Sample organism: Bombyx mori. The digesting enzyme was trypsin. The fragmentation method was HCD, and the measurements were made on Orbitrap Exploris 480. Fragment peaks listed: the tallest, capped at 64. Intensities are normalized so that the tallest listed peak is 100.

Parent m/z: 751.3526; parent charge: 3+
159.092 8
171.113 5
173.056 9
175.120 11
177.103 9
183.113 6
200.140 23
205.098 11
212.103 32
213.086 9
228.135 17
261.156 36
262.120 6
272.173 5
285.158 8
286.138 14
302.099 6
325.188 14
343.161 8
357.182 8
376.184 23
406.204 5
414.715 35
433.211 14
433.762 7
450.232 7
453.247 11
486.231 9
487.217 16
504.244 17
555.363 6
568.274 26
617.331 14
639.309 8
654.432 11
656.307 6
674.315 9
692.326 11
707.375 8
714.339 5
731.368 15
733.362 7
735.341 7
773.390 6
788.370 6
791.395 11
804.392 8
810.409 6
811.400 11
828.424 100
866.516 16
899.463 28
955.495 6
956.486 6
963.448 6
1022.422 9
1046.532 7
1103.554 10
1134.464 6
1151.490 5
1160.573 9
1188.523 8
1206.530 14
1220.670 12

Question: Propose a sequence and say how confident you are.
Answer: FGLDSTAVGDEGGFAPNIQN(deam)NK - 90%; alternatively FGLDSTAVGDEGGFAPNIQNN(deam)K - 5%

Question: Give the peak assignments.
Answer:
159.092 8 unassigned
171.113 5 int(GL)
173.056 9 int(GD)
175.120 11 unassigned
177.103 9 a2
183.113 6 unassigned
200.140 23 int(NI-CO)
205.098 11 b2
212.103 32 int(PN)
213.086 9 unassigned
228.135 17 int(NI)
261.156 36 y2
262.120 6 int(GGF)
272.173 5 unassigned
285.158 8 unassigned
286.138 14 unassigned
302.099 6 int(GDE)
325.188 14 int(PNI)
343.161 8 int(AVGD)
357.182 8 unassigned
376.184 23 y3
406.204 5 y7-NH3++
414.715 35 y7++
433.211 14 b4
433.762 7 unassigned
450.232 7 y8++
453.247 11 int(PNIQ)
486.231 9 y4-H2O
487.217 16 y4-NH3
504.244 17 y4
555.363 6 unassigned
568.274 26 int(PNIQN(deam))
617.331 14 y5
639.309 8 unassigned
654.432 11 unassigned
656.307 6 unassigned
674.315 9 b7-H2O
692.326 11 b7
707.375 8 unassigned
714.339 5 y6-NH3
731.368 15 y6
733.362 7 unassigned
735.341 7 unassigned
773.390 6 b8-H2O
788.370 6 unassigned
791.395 11 b8
804.392 8 unassigned
810.409 6 unassigned
811.400 11 y7-NH3
828.424 100 y7
866.516 16 unassigned
899.463 28 y8
955.495 6 unassigned
956.486 6 unassigned
963.448 6 b10
1022.422 9 unassigned
1046.532 7 y9
1103.554 10 y10
1134.464 6 unassigned
1151.490 5 unassigned
1160.573 9 y11
1188.523 8 b13-H2O
1206.530 14 b13
1220.670 12 unassigned

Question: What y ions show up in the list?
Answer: y2, y3, y4, y5, y6, y7, y8, y9, y10 and y11.